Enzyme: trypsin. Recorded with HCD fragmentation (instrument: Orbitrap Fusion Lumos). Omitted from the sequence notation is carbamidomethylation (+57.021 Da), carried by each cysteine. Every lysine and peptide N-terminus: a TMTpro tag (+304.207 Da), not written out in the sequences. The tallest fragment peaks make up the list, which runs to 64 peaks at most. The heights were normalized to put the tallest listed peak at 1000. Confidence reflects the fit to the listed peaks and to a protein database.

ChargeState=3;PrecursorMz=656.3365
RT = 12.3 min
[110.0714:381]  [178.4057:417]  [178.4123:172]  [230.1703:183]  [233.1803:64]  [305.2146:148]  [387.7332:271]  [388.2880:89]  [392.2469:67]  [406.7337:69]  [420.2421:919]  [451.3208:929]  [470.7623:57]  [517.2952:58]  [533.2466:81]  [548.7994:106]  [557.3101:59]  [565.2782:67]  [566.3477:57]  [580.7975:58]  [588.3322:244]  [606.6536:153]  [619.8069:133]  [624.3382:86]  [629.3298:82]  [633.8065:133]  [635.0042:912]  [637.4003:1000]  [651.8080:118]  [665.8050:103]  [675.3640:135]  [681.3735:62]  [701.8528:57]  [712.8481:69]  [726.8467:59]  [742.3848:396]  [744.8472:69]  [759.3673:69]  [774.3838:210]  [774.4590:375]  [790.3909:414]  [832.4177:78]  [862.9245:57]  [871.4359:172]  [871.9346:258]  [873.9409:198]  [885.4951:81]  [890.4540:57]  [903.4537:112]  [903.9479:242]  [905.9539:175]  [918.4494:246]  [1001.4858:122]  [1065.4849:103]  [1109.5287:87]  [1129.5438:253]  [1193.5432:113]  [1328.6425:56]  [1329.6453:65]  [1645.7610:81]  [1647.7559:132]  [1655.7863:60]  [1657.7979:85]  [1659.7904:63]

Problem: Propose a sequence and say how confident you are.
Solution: DPASDQM[+15.9949]QHWK (almost certain)

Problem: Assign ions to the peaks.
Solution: 110.0714 (immonium H), 305.2146 (cleaved tag), 387.7332 (y3++), 392.2469 (a1), 420.2421 (b1), 451.3208 (y1), 517.2952 (b2), 580.7975 (y6-NH3++), 588.3322 (b3), 635.0042 (parent-CH4SO+++), 637.4003 (y2), 665.8050 (b9++), 675.3640 (b4), 742.3848 (y10-CH4SO++), 774.3838 (y10++), 774.4590 (y3), 790.3909 (b5), 885.4951 (y4-NH3), 890.4540 (a6), 918.4494 (b6), 1001.4858 (b7-CH4SO), 1065.4849 (b7), 1129.5438 (b8-CH4SO), 1193.5432 (b8)